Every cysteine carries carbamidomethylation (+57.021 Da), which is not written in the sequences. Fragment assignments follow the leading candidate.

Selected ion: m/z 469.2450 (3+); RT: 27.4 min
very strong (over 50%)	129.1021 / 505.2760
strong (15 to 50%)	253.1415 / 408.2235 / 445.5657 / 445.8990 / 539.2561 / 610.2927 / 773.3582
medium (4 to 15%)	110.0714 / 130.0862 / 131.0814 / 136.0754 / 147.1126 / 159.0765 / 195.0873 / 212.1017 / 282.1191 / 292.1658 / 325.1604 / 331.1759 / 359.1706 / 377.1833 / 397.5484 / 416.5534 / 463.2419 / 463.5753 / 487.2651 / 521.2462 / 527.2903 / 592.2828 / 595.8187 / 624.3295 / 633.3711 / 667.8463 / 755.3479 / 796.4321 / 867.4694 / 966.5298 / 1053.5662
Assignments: 110.0714: immonium H, 129.1021: y1-H2O, 130.0862: y1-NH3, 131.0814: a2, 136.0754: immonium Y, 147.1126: y1, 159.0765: b2, 195.0873: internal-GH, 212.1017: internal-PGG, 253.1415: y5++, 282.1191: internal-SGH, 292.1658: internal-YK, 359.1706: internal-PGGF, 397.5484: y11+++, 408.2235: y4, 416.5534: y12+++, 445.5657: y13+++, 445.8990: y13+++ iso1, 463.2419: prec-H2O+++, 463.5753: prec-H2O+++ iso1, 505.2760: y5, 521.2462: b6-H2O, 527.2903: y10++, 539.2561: b6, 592.2828: b7-H2O, 595.8187: y11++, 610.2927: b7, 624.3295: y12++, 633.3711: y6, 667.8463: y13++, 755.3479: b8-H2O, 773.3582: b8, 796.4321: y7, 867.4694: y8, 1053.5662: y10
Candidate: ASGHSVAYKPGGFK
Chance of being right: 99%
Competing matches: n/a
Modifications: none
Elemental formula: C64H96N18O18
Monoisotopic mass: 1404.7150 Da
Error: -1.3 ppm
Organism: Homo sapiens
Neutral mass: 1404.713 Da

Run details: The biological material was derived from Homo sapiens. Fragmentation used: HCD.